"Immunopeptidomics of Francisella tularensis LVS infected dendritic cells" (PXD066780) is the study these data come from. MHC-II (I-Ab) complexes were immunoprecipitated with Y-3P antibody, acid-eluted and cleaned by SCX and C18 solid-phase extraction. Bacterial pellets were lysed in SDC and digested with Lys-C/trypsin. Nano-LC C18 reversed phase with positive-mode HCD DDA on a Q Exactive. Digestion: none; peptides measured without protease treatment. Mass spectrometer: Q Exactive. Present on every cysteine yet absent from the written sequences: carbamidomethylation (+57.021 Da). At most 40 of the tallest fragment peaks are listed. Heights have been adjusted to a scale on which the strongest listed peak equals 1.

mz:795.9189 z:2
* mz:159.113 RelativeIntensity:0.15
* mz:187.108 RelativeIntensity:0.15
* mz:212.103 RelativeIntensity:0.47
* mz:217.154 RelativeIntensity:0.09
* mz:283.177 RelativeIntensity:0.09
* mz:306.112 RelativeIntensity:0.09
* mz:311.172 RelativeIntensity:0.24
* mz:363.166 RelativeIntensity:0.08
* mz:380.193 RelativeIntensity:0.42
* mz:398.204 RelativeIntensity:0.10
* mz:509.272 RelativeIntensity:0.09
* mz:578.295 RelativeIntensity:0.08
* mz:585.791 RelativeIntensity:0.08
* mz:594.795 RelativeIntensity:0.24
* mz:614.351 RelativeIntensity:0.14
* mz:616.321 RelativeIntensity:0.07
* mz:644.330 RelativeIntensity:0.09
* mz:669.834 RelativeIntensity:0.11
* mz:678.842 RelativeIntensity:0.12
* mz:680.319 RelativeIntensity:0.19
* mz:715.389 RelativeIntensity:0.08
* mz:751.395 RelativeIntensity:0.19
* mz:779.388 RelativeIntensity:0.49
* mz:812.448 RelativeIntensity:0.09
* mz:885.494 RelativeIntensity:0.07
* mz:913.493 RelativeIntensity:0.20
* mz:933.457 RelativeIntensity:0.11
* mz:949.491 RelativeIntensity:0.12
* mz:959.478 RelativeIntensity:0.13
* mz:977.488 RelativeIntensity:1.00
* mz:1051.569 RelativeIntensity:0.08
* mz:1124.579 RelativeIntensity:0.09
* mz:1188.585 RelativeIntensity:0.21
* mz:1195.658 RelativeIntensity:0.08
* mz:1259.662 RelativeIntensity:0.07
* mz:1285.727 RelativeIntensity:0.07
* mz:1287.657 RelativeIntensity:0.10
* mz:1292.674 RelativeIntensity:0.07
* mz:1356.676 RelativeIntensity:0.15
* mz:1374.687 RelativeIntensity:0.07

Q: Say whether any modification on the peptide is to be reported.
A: Yes. Modification list: oxidation on M3.

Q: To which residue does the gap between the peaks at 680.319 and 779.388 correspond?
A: The interval measures 99.069 and matches valine (V), residue mass 99.068.

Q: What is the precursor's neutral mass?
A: 1589.823 Da, the result of (m/z minus 1.00728) times 2.

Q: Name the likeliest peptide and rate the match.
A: {"TGM[+15.9949]AFRVPTPNVSVV": "high, 99%"}

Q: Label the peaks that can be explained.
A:
159.113	internal VS-CO
187.108	internal VS
212.103	internal PN
217.154	y2
306.112	b3
311.172	internal PNV
398.204	internal PNVS
509.272	internal PTPNV
585.791	b11-H2O^2
594.795	b11^2
614.351	y6
616.321	b6-CH4SO
644.330	b12^2
678.842	b13-H2O^2
680.319	b6
715.389	b7-CH4SO
751.395	a7
779.388	b7
812.448	y8
913.493	b9-CH4SO
949.491	a9
959.478	b9-H2O
977.488	b9
1124.579	b11-CH4SO
1188.585	b11
1259.662	a12
1285.727	y12
1287.657	b12
1356.676	b13-H2O
1374.687	b13

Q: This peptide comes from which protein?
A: Glyceraldehyde-3-phosphate dehydrogenase, testis-specific (Gapdhs, Q64467, Mus musculus), residues 333 to 347; number of other genes with the same peptide: 3.

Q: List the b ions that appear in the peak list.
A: b3, b6, b7, b9, b11, b12 and b13.

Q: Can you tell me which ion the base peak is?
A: You are looking at b9 at m/z 977.488, which corresponds to the first 9 residues (TGMAFRVPT), charge 1+.